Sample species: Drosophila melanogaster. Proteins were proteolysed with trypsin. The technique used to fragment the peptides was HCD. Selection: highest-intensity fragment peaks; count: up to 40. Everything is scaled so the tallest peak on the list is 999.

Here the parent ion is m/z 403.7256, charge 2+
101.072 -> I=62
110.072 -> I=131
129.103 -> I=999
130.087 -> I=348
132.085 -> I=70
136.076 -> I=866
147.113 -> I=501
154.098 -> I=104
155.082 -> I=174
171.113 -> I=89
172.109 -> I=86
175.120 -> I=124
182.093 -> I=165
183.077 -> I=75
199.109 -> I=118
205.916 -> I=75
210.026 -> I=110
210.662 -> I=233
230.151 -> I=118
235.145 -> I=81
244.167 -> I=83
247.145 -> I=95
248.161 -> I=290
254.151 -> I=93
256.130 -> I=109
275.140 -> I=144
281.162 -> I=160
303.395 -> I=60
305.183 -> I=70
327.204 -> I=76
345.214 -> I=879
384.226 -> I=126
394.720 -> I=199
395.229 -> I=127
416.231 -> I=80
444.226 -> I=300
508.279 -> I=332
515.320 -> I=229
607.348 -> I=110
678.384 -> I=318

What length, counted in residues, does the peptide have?
Residue count: 7.

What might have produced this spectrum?
QAVYPTK (near certain)

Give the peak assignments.
a1: 101.072
y1-H2O: 129.103
y1-NH3: 130.087
immonium Y: 136.076
y1: 147.113
internal-AV: 171.113
a2: 172.109
b2-H2O: 182.093
b2-NH3: 183.077
internal-PT: 199.109
y2-H2O: 230.151
y2: 248.161
b3-H2O: 281.162
y3-H2O: 327.204
y3: 345.214
prec-H2O++: 394.720
b4-H2O: 444.226
y4: 508.279
y5: 607.348
y6: 678.384

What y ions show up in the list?
y1, y2, y3, y4, y5 and y6.